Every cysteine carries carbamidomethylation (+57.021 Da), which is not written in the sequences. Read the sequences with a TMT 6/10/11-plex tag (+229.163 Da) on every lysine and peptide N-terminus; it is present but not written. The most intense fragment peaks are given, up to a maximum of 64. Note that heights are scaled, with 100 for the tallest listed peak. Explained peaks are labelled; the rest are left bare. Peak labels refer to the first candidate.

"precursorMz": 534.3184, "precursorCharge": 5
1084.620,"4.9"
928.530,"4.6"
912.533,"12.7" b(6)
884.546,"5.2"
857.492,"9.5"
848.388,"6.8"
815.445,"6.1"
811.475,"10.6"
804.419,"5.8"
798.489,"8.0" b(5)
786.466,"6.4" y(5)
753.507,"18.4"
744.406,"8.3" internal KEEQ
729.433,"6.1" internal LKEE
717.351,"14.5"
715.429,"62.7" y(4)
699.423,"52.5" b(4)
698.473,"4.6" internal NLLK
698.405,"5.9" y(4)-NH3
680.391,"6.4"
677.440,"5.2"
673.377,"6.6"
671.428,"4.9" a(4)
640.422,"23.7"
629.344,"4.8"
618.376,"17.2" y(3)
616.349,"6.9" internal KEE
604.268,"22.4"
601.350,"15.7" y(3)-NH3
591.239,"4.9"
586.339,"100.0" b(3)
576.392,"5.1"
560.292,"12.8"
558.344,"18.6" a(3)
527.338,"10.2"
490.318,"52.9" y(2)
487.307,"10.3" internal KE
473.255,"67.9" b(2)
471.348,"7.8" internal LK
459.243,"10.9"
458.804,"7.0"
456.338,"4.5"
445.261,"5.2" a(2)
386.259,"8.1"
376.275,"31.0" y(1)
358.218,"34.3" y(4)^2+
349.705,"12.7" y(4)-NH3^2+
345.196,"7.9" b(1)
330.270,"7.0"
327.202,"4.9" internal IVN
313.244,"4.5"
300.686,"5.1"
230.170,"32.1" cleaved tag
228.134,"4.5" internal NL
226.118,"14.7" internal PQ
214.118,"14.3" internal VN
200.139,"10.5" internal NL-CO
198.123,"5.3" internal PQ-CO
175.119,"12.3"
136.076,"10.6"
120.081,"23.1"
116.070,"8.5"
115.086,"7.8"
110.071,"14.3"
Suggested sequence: DQLIVNLLKEEQAPQNK
Reliability: very high
Mods: only the fixed ones
Chemical formula: C110[13C]12H206N27[15N]3O35
Calculated monoisotopic mass: 2666.5576 Da
Precursor mass error: -0.7 ppm
Explained intensity: 67%
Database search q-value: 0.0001
Source protein: L-lactate dehydrogenase A chain (Ldha, P06151)
Protein's organism: Mus musculus
Observed mass: 2666.556 Da

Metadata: Sample: Mus musculus. Sample details: strain: C57BL/6N; sex: male and female mixed in TMT set. Digestion enzyme: trypsin. The mass spectrometer used was Orbitrap Exploris 240, with HCD as the fragmentation method.